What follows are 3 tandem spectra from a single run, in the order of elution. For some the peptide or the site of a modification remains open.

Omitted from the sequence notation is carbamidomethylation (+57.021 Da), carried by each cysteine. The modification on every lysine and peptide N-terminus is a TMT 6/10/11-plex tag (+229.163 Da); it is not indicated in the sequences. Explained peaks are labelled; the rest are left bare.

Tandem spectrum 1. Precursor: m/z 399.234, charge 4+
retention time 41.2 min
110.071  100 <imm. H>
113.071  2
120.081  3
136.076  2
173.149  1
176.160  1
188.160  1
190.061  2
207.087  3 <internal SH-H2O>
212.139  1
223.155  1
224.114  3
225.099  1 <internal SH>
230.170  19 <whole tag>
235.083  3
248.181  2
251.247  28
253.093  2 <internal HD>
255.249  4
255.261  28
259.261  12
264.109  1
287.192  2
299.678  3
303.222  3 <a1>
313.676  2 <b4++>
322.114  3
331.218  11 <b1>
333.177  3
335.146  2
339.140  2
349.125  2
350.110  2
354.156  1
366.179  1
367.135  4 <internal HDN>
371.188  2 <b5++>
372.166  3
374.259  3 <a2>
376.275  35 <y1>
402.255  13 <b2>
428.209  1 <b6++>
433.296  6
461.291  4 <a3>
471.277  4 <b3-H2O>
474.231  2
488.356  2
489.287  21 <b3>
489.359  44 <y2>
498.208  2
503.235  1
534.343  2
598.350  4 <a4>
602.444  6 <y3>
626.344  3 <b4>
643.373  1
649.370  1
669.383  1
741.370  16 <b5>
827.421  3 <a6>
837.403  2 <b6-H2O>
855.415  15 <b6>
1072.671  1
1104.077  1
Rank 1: TASHDNHILK 99%
Formula: C64[13C]8H118N18[15N]2O20
Share of listed intensity explained: 70%
Precursor neutral mass: 1592.907 Da
Order not fixed by the main ion series: none

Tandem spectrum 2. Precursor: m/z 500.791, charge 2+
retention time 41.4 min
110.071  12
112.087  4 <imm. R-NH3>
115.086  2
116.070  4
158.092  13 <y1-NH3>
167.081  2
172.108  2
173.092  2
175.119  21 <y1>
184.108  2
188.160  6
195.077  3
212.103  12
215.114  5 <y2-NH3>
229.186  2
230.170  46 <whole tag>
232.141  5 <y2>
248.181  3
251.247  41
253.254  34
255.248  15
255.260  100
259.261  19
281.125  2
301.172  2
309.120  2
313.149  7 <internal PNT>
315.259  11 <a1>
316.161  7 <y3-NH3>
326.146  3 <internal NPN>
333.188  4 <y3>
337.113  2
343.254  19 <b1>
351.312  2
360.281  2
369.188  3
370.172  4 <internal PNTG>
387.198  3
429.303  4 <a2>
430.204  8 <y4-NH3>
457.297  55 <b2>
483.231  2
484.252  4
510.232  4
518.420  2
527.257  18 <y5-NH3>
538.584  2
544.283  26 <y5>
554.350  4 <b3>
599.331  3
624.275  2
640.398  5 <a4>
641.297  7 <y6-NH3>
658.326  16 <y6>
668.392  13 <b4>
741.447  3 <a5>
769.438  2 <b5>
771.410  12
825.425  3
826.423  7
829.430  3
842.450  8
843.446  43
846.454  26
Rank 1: LNPNTGR 85%
Formula: C39[13C]4H74N13[15N]O13
Share of listed intensity explained: 44%
Source protein: Matrix metalloproteinase-14 (Membrane-inserted) (MGAL_10B064187, A0A8B6GWE8)
Precursor neutral mass: 999.567 Da
Order not fixed by the main ion series: none

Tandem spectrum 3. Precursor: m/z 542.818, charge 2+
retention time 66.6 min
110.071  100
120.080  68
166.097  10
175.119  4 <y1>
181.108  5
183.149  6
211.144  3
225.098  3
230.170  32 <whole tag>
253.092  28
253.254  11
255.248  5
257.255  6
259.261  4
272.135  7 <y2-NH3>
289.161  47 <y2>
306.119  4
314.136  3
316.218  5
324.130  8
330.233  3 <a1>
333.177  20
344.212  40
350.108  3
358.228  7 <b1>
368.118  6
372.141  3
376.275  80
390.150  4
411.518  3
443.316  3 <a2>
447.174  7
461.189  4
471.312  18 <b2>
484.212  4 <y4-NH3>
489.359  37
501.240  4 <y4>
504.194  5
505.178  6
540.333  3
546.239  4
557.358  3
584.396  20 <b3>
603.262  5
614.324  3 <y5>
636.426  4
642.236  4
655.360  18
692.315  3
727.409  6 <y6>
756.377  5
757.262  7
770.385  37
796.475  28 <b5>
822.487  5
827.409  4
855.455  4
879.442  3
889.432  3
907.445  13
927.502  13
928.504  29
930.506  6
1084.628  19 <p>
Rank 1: QIIPDNR 70%
Precursor neutral mass: 1083.621 Da

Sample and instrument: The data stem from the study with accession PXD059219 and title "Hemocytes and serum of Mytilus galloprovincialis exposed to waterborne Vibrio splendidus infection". Taxonomy: Mytilus galloprovincialis. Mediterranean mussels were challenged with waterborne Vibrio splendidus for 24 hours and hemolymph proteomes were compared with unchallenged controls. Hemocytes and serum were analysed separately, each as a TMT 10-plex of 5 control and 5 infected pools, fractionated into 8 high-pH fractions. Digestion of the proteins employed trypsin. Source instrument: LTQ Orbitrap Elite.